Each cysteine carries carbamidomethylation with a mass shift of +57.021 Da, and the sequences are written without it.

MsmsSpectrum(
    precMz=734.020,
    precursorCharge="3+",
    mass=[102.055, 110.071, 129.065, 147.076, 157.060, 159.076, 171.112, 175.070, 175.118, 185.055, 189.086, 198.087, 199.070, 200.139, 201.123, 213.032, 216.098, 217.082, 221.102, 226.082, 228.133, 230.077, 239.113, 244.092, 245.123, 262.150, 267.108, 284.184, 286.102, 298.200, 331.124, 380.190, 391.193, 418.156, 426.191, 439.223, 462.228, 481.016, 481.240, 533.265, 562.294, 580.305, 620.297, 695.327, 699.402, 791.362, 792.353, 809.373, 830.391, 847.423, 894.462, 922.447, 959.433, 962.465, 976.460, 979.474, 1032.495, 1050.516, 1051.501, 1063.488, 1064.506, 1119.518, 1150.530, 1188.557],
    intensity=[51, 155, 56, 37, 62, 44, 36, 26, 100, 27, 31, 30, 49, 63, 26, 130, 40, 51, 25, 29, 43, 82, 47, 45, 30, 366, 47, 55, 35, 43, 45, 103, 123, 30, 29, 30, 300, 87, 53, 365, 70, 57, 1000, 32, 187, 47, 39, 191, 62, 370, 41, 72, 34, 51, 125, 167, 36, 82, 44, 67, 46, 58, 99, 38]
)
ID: LEHTVN[+0.9840]NLGASSENLSAAESR (0.75); else LEHTVNN[+0.9840]LGASSENLSAAESR (0.20)
Precursor neutral mass: 2199.038 Da
Fragment annotation (best match):
- 175.118: y1
- 262.150: y2
- 391.193: y3
- 462.228: y4
- 533.265: y5
- 620.297: y6
- 847.423: y8
- 976.460: y9
- 1063.488: y10
- 1150.530: y11
- 380.190: b3
- 481.240: b4
- 580.305: b5
- 695.327: b6
- 809.373: b7
- 922.447: b8
- 979.474: b9
- 1050.516: b10
- 245.123: y2-NH3
- 830.391: y8-NH3
- 959.433: y9-NH3
- 562.294: b5-H2O
- 791.362: b7-H2O
- 792.353: b7-NH3
- 962.465: b9-NH3
- 1032.495: b10-H2O
- 894.462: a8
- 129.065: internal GA
- 147.076: internal SS-CO
- 157.060: internal SS-H2O
- 159.076: internal AS
- 171.112: internal LG
- 175.070: internal SS
- 189.086: internal SE-CO
- 198.087: internal GAS-H2O
- 199.070: internal SE-H2O
- 200.139: internal NL-CO
- 201.123: internal TV
- 216.098: internal GAS
- 217.082: internal SE
- 221.102: internal HT-H2O
- 226.082: internal EN-H2O
- 228.133: internal NL
- 230.077: internal N[+0.9840]N
- 239.113: internal HT
- 244.092: internal EN
- 267.108: internal EH
- 331.124: internal SEN
- 418.156: internal SSEN
- 102.055: imm. E
- 110.071: imm. H

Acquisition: Digestion enzyme: trypsin. Tandem mass spectra were obtained on Q Exactive. Multiply charged fragments may be listed at their singly charged m/z, since the data were charge-deconvoluted.